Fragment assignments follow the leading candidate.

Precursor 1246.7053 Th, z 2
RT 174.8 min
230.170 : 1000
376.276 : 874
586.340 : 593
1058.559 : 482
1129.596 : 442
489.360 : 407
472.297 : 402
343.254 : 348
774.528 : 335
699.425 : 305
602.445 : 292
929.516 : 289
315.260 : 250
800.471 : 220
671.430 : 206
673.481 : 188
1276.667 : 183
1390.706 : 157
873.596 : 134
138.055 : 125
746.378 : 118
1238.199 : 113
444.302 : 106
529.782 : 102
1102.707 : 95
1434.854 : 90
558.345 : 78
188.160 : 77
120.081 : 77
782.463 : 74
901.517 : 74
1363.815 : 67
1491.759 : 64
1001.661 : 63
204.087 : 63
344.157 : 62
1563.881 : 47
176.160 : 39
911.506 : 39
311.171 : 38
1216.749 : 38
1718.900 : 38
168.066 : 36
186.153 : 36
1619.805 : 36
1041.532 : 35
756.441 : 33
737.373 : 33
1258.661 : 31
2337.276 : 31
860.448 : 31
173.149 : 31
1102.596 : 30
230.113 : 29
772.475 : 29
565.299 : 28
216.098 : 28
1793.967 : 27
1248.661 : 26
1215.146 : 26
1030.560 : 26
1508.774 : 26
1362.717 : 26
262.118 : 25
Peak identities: whole tag at 230.170; y(1) at 376.276; b(3) at 586.340; b(7) at 1058.559; b(8) at 1129.596; y(2) at 489.360; b(2) at 472.297; b(1) at 343.254; y(5) at 774.528; b(4) at 699.425; y(3) at 602.445; b(6) at 929.516; a(1) at 315.260; b(5) at 800.471; a(4) at 671.430; y(4) at 673.481; b(9) at 1276.667; b(10) at 1390.706; y(6) at 873.596; precursor-NH3 2+ at 1238.199; a(2) at 444.302; y(8) at 1102.707; y(11) at 1434.854; a(3) at 558.345; imm(F) at 120.081; a(6) at 901.517; y(10) at 1363.815; b(11) at 1491.759; y(7) at 1001.661; internal NTQ at 344.157; b(6)-H2O at 911.506; y(9) at 1216.749; b(12) at 1619.805; b(7)-NH3 at 1041.532; b(9)-H2O at 1258.661; internal TQ at 230.113; a(5) at 772.475; internal NT at 216.098; a(9) at 1248.661; a(7) at 1030.560; a(10) at 1362.717; internal FN at 262.118
Candidate sequences: {"[TMT6plex]-IENLTEEAFNTQVTALIK[TMT6plex]": "99%"}
Calculated monoisotopic mass: 2491.3940 Da
Mass error: +0.8 ppm
Intensity explained: 88%
Backbone bonds with an ion: 17 of 17

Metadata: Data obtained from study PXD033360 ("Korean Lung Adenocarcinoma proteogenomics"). Origin (species): Homo sapiens. Conditions of this sample: material: lung tissue; clinical group: never-smoker lung adenocarcinoma without EGFR or ALK alteration; extract: tryptic peptides, high-pH reversed-phase fraction, global proteome; fraction: 2. For digestion, trypsin was used. Setup: Q Exactive, HCD.